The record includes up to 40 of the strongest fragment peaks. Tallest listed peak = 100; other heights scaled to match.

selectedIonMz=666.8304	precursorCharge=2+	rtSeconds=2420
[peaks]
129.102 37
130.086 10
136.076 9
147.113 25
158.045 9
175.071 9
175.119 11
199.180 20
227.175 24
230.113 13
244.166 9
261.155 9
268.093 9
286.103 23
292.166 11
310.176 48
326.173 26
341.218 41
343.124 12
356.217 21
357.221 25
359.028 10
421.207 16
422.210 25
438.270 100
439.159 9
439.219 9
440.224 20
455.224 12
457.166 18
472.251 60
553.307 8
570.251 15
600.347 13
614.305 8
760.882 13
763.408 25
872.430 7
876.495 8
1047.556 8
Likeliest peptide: (+27.99)-EQGNIYKPNNK 90%
Formula: C57H89N17O20
Calculated mass: 1331.6470 Da
Explained intensity: 41%
Bonds covered: 9 of 10
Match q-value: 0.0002
Protein's organism: Mus musculus
Order taken from the database: P8-N9
Marked peaks: 147.113 y_1 +K; 261.155 y_2 +N; 472.251 y_4 +PN; 600.347 y_5 +K; 763.408 y_6 +Y; 876.495 y_7 +I; 1047.556 y_9 +GN; 158.045 b_1 +(+27.99)-E; 286.103 b_2 +Q; 343.124 b_3 +G; 457.166 b_4 +N; 570.251 b_5 +I; 129.102 y_1-H2O; 130.086 y_1-NH3; 455.224 y_4-NH3; 292.166 y_5-NH3²⁺; 268.093 b_2-H2O; 439.159 b_4-H2O; 136.076 Y immonium

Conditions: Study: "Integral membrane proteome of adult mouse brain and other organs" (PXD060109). In terms of species, the sample is from Mus musculus. Experimental condition: genotype: wild type; material: skeletal muscle; extract: integral membrane fraction (carbonate-extracted); time: adult. Digested with trypsin.